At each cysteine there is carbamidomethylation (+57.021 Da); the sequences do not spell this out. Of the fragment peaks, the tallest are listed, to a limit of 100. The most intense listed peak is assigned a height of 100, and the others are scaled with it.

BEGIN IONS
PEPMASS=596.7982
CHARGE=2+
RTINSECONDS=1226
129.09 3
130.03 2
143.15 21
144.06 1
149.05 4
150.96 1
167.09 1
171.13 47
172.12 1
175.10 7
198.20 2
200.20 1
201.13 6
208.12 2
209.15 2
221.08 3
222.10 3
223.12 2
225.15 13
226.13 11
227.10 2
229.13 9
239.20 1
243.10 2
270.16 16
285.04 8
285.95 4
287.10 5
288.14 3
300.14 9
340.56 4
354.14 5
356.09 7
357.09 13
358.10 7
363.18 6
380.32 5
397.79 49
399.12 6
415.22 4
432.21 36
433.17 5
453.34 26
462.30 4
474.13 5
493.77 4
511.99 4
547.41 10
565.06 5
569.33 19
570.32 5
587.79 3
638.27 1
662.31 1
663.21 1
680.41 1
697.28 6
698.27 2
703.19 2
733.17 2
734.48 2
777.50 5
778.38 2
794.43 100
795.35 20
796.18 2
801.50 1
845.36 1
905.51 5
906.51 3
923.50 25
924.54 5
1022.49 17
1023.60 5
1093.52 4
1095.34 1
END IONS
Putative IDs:
* VAVEPQHPCR (99%)
Modified residues: only the fixed ones | Chemical formula: C50H81N17O15S | Bonds covered: 8 of 9 | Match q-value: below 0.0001 | Neutral mass: 1191.582 Da
Explained peaks:
ion	m/z
a2	143.15
b2	171.13
y1	175.10
b3	270.16
y6^2+	397.79
b4	399.12
y3-NH3	415.22
y3	432.21
y3 isotope	433.17
y7-H2O^2+	453.34
y7^2+	462.30
y9^2+	547.41
y4	569.33
y4 isotope	570.32
p-H2O^2+	587.79
y5	697.28
y5 isotope	698.27
y6	794.43
y6 isotope	795.35
y7-H2O	905.51
y7-H2O isotope	906.51
y7	923.50
y7 isotope	924.54
y8	1022.49
y8 isotope	1023.60
y9	1093.52

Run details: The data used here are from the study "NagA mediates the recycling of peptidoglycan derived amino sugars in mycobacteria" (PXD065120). The sample was obtained from Mycolicibacterium smegmatis. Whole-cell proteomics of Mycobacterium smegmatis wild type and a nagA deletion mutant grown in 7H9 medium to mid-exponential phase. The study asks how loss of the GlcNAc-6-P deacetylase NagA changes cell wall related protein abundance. The sample: material: whole cells; medium: Middlebrook 7H9; time: mid-exponential phase (OD600 0.8); genotype: nagA deletion mutant. For digestion, trypsin was used. Acquisition was done on Orbitrap Fusion. Fragments were measured at unit resolution, so match them within 0.5 m/z.